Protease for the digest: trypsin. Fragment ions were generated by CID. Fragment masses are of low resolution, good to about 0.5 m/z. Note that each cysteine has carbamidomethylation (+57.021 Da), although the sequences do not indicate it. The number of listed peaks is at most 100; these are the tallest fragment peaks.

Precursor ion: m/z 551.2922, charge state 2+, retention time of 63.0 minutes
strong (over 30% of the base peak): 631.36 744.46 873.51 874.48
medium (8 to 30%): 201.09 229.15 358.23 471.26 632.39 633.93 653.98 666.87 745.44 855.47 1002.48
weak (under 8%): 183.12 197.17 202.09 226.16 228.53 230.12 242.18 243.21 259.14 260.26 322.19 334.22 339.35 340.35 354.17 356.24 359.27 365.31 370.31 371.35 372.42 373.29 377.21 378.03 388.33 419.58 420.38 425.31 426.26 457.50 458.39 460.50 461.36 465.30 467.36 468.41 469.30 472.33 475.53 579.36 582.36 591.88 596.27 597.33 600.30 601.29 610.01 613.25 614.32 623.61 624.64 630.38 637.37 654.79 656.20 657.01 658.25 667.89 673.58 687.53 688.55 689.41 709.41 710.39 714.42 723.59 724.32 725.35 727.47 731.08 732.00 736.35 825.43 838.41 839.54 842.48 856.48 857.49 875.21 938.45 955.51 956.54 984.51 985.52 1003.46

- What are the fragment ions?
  [(873.51, "y7"), (631.36, "y5"), (744.46, "y6"), (874.48, "y7 M+1"), (229.15, "b2"), (358.23, "b3"), (201.09, "a2"), (745.44, "y6 M+1"), (632.39, "y5 M+1"), (471.26, "b4"), (855.47, "y7-H2O"), (1002.48, "y8"), (955.51, "b8"), (260.26, "y2"), (600.30, "b5"), (243.21, "y2-NH3"), (388.33, "y3"), (842.48, "b7"), (956.54, "b8 M+1"), (938.45, "b8-NH3"), (984.51, "y8-H2O"), (1003.46, "y8 M+1"), (359.27, "b3 M+1"), (727.47, "y6-NH3"), (472.33, "b4 M+1"), (601.29, "b5 M+1")]

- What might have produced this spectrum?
  VEELENQLK (confidence 0.99)

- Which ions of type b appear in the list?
  b2, b3, b4, b5, b7 and b8.